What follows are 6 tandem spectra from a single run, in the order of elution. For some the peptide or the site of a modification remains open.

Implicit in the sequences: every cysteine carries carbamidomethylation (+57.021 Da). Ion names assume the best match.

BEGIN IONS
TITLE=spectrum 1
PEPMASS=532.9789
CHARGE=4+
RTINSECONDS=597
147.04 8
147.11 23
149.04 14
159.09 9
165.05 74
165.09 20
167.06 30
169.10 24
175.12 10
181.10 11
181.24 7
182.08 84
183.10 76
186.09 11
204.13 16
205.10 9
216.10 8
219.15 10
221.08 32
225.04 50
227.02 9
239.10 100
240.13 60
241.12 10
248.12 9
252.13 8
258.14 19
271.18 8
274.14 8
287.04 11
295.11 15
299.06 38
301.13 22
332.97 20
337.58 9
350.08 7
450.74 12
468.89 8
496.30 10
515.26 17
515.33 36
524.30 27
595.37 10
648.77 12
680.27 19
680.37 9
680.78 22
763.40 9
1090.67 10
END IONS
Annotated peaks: none made
Ranking: none found

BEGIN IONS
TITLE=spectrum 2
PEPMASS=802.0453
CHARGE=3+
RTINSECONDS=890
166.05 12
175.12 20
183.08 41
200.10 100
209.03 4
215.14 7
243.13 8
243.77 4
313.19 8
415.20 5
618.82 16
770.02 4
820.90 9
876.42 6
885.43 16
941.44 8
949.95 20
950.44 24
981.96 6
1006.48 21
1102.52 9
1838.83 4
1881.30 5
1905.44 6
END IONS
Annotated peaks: none made
Ranking: none found

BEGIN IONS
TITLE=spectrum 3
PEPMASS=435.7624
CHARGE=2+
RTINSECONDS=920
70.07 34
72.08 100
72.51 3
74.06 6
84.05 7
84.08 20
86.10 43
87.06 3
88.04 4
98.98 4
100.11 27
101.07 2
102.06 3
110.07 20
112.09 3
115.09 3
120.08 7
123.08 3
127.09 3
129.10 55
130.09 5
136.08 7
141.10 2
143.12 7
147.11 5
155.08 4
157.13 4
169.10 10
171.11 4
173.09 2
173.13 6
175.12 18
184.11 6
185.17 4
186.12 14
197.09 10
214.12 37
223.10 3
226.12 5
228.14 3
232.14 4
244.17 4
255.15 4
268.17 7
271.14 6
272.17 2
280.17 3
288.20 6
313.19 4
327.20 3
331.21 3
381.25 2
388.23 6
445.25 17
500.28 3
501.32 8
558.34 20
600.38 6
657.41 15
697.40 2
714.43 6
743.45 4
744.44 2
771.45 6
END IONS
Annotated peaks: none made
Ranking: unknown

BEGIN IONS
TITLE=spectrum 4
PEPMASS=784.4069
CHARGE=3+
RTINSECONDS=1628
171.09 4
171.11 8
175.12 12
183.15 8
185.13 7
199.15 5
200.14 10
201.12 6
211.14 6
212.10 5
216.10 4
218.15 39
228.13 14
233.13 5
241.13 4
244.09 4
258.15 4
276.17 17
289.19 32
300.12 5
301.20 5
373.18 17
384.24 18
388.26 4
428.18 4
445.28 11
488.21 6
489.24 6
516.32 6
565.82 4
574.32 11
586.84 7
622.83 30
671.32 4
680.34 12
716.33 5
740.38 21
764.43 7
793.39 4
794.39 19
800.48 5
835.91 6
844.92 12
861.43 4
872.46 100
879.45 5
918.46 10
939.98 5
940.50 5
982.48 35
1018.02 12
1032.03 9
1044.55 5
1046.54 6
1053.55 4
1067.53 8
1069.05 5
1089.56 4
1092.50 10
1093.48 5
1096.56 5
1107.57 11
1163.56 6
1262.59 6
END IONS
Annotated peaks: none made
Ranking: unknown

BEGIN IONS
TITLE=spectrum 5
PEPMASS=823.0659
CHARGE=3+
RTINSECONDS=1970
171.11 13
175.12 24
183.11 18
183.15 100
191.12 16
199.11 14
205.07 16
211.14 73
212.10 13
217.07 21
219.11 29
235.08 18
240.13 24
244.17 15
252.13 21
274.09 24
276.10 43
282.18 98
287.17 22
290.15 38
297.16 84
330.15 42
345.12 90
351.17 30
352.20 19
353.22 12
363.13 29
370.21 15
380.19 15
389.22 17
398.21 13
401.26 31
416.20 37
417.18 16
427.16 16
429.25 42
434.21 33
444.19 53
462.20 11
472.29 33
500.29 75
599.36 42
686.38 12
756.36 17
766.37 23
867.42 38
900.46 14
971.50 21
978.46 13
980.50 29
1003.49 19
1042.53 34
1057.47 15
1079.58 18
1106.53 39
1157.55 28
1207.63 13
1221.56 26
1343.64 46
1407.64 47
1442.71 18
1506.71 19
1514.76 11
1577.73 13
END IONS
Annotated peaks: none made
Ranking: unknown

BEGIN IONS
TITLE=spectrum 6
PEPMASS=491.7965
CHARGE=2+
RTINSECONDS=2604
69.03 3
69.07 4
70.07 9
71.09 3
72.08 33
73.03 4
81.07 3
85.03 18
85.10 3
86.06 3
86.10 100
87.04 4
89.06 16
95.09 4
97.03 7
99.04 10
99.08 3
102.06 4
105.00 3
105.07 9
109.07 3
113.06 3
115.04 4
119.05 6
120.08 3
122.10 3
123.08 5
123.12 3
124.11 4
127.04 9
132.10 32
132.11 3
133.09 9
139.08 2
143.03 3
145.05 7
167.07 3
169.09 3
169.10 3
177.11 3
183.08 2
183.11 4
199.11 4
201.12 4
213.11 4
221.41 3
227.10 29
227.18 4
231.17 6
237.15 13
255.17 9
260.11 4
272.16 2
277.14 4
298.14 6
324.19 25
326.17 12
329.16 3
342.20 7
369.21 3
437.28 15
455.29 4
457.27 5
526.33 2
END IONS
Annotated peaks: none made
Ranking: no peptide assigned

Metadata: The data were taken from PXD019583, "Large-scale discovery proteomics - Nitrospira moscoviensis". Sample from Nitrospira moscoviensis. Conditions of this sample: strain: M-1; genome: NZ_CP011801.1; material: cells; medium: NOB mineral salts medium with nitrite; setting: membrane bioreactor, steady state; extract: membrane protein fraction (DDM solubilised). enzyme=trypsin. Data were collected on Q Exactive.